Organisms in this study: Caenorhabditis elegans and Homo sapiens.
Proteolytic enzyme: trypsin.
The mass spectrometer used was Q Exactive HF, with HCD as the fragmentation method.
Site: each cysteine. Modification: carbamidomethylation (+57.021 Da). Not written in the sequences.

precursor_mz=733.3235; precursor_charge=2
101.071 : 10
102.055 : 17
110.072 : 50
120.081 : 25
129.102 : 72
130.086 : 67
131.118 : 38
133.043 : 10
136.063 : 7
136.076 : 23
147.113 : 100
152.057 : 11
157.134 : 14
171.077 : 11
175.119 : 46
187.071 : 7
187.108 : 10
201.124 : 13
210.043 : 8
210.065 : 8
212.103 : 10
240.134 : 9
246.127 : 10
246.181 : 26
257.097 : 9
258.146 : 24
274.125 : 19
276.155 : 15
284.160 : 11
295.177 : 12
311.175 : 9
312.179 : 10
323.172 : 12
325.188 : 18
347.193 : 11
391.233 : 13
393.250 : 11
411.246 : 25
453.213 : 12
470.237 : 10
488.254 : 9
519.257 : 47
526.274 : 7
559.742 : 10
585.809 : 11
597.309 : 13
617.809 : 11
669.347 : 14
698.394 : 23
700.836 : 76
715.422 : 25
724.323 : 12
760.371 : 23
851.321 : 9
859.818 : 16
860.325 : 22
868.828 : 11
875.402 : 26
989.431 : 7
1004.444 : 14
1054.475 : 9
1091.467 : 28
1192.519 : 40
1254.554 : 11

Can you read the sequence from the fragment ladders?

For the precursor at m/z 733.3235 in charge state 2+, the neutral mass is 1464.632 Da.

y fragments, read from the C-terminus, starting with one water and one proton (19.018):
y1 175.119: +156.101 = R
y2 312.179: +137.060 = H
y3 411.246: +99.067 = V
y4 526.274: +115.028 = D
y5 597.309: +71.035 = A
y6 760.371: +163.062 = Y
y7 875.402: +115.031 = D
y8 1004.444: +129.042 = E
y9 1091.467: +87.023 = S
y10 1192.519: +101.052 = T
Interval from the last y ion to the full peptide (MH+): 273.12 = a mass that would fit C(+57.02) + L/I, or S + W

These steps get as far as [gap 273.12]TSEDYADVHR, leaving the gaps open.

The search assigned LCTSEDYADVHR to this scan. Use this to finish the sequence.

LC[Carbamidomethyl] accounts for the 273.12 gap (calc. 273.115).
The peptide's calculated mass is 1464.630 Da.

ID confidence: 99%
Annotation:
102.055,immonium E
110.072,immonium H
133.043,immonium C(cam)
136.076,immonium Y
175.119,y1+
246.127,a2+
274.125,b2+
312.179,y2+
411.246,y3+
526.274,y4+
597.309,y5+
724.323,p-H2O++
760.371,y6+
851.321,b7-H2O+
875.402,y7+
1004.444,y8+
1091.467,y9+
1192.519,y10+